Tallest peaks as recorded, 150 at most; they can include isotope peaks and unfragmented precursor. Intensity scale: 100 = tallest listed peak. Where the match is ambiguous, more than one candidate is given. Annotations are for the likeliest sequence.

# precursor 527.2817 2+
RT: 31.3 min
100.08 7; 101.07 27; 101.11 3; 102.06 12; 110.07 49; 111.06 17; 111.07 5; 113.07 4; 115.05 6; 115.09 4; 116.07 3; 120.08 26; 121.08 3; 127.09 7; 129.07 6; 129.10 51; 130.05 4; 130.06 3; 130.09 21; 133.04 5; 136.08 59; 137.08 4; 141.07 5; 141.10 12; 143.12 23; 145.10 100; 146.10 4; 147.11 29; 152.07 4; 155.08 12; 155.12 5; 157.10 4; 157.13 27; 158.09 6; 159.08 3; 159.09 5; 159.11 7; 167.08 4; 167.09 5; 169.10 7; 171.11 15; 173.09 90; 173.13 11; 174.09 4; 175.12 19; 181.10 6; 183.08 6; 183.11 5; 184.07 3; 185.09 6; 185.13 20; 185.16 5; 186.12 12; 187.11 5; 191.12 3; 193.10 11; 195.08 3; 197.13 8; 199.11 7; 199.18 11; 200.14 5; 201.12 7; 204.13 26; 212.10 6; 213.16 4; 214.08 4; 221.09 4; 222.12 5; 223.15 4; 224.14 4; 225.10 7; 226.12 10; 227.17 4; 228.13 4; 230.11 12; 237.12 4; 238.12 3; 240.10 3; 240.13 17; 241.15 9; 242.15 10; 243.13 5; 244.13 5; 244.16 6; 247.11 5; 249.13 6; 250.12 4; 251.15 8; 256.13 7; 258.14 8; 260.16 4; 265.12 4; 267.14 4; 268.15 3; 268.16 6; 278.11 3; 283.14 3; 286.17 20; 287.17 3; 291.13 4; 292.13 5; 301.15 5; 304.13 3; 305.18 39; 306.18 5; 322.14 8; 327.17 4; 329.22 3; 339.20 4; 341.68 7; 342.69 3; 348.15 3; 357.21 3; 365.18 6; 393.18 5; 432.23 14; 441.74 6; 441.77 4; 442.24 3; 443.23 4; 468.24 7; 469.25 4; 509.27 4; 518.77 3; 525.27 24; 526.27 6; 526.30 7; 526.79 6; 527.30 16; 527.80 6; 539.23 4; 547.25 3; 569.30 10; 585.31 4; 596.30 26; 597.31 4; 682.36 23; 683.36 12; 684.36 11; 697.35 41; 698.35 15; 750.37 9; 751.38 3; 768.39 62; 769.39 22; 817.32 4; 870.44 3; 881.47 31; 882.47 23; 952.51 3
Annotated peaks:
  147.11 y1
  204.13 y2
  305.18 y3
  468.24 y4
  525.27 y5
  596.30 y6
  697.35 y7
  768.39 y8
  881.47 y9
  952.51 y10
  173.09 b2
  286.17 b3
  357.21 b4
  129.10 y1-H2O
  130.09 y1-NH3
  186.12 y2-H2O
  187.11 y2-NH3
  287.17 y3-H2O
  750.37 y8-H2O
  432.23 y9-H2O^2
  155.08 b2-H2O
  268.16 b3-H2O
  339.20 b4-H2O
  145.10 a2
  329.22 a4
  101.07 internal AG-CO
  129.07 internal AG
  141.07 internal TG-H2O
  157.13 internal AI-CO
  159.08 internal TG
  185.13 internal AI
  193.10 internal GY-CO
  212.10 internal TAG-H2O
  221.09 internal GY
  226.12 internal ATA-H2O
  230.11 internal TAG
  237.12 internal YT-CO
  244.13 internal ATA
  247.11 internal YT-H2O
  265.12 internal YT
  292.13 internal AGY
  301.15 internal ATAG
  304.13 internal GYT-H2O
  322.14 internal GYT
  393.18 internal TAGY
  101.11 imm. K
  136.08 imm. Y
  137.08 imm. Y+i
  146.10 a2+i
  174.09 b2+i
  306.18 y3+i
  469.25 y4+i
  526.27 y5+i
  597.31 y6+i
  698.35 y7+i
  751.38 y8-H2O+i
  769.39 y8+i
  882.47 y9+i
Suggested sequence: TAIATAGYTGK (confidence 99%)
Formula: C46H76N12O16
Calculated monoisotopic mass: 1052.5502 Da
Error: -1.3 ppm
Explained intensity: 60%
Backbone bonds with an ion: 10 of 10
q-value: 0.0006
Specificity: one end was not made by the enzyme
Stretches of unproven order: none

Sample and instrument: The sample is from Brugia malayi. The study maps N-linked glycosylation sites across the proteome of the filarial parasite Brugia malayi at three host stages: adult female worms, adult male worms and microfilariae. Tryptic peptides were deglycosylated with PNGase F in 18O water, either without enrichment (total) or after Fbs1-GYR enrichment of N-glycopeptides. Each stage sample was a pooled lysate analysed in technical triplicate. Experimental condition: material: microfilariae; time: microfilariae; treatment: PNGase F deglycosylation in 18O water; extract: total tryptic peptides (no enrichment). Digestion of the proteins employed trypsin. Fragmentation: HCD; instrument: Q Exactive.